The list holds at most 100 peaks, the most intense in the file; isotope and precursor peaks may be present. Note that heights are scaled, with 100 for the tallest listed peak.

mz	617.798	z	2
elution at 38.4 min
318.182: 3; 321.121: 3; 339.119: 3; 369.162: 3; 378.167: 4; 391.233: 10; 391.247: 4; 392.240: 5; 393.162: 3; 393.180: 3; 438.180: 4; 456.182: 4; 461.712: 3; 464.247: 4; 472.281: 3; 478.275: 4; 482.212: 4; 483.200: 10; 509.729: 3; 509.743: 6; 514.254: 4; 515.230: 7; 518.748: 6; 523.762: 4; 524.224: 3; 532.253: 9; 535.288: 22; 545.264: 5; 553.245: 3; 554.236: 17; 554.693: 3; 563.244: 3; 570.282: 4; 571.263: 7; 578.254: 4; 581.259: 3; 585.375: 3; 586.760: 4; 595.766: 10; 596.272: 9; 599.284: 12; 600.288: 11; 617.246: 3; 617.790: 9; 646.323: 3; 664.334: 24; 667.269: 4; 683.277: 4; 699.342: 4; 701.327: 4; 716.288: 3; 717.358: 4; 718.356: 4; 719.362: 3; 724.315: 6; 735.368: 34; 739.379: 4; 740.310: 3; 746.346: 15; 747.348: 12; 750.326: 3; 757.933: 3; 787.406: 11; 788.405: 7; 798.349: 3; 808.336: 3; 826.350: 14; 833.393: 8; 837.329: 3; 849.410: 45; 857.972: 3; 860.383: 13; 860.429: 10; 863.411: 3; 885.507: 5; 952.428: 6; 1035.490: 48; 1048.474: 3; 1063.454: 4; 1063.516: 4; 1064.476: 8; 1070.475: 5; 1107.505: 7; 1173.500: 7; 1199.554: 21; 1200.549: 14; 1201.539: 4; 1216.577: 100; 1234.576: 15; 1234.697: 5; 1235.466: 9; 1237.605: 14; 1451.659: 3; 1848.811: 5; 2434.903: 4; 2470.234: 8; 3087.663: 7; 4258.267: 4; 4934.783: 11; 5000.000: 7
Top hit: QAWNAEGSPFK (confidence 99%)
Modified residues: none
Theoretical neutral mass: 1233.5778 Da
Precursor neutral mass: 1233.581 Da
Order taken from the database: Q1-A2, G7-S8, P9-K11
Annotation: 391.233 y3, 535.288 y5, 664.334 y6, 735.368 y7, 849.410 y8, 1035.490 y9, 571.263 b5, 646.323 y6-H2O, 717.358 y7-H2O, 482.212 b4-H2O, 483.200 b4-NH3, 554.236 b5-NH3, 683.277 b6-NH3, 826.350 b8-H2O, 1070.475 b10-H2O, 392.240 y3 13C, 718.356 y7-H2O 13C, 719.362 y7-H2O 13C2

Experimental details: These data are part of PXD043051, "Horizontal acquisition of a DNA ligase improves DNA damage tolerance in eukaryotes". The sample comes from Adineta vaga. Recorded for this sample: material: whole animal soluble protein extract. Digestion: trypsin. Acquired on timsTOF Pro.